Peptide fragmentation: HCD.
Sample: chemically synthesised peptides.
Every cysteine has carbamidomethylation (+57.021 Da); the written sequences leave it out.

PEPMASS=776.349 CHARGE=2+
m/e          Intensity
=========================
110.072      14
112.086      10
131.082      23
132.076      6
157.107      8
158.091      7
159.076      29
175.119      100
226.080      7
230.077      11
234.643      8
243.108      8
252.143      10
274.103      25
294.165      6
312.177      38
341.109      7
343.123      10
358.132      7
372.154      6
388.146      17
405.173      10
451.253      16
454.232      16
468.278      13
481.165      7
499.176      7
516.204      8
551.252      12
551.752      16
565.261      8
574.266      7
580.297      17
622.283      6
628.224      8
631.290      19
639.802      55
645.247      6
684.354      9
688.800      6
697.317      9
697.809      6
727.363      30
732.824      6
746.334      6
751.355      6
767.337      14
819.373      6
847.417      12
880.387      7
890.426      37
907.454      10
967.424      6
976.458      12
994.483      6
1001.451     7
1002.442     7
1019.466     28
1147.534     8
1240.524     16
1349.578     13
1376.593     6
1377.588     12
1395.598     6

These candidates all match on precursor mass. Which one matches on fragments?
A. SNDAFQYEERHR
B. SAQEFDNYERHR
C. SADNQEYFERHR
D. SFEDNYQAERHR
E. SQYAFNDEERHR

C. Matched ions (b and y): 7 for A, 8 for B, 14 for C, 6 for D and 7 for E.

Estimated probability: 0.99
Marked peaks: [(110.07, "immonium H"), (112.09, "immonium R-NH3"), (131.08, "a2"), (157.11, "y1-H2O"), (158.09, "y1-NH3"), (159.08, "b2"), (175.12, "y1"), (230.08, "int. DN"), (243.11, "int. NQ"), (274.10, "b3"), (294.17, "y2-H2O"), (312.18, "y2"), (372.15, "int. NQE"), (388.15, "b4"), (451.25, "y3-NH3"), (454.23, "y6 2+"), (468.28, "y3"), (499.18, "b5-NH3"), (516.20, "b5"), (574.27, "y8-NH3 2+"), (580.30, "y4-NH3"), (628.22, "b6-NH3"), (631.29, "y9-NH3 2+"), (639.80, "y9 2+"), (645.25, "b6"), (688.80, "y10-NH3 2+"), (697.32, "y10 2+"), (727.36, "y5-NH3"), (767.34, "p-H2O 2+"), (890.43, "y6-NH3"), (907.45, "y6"), (1019.47, "y7-NH3"), (1147.53, "y8-NH3"), (1240.52, "b10"), (1349.58, "a11"), (1376.59, "y10-NH3"), (1377.59, "b11")]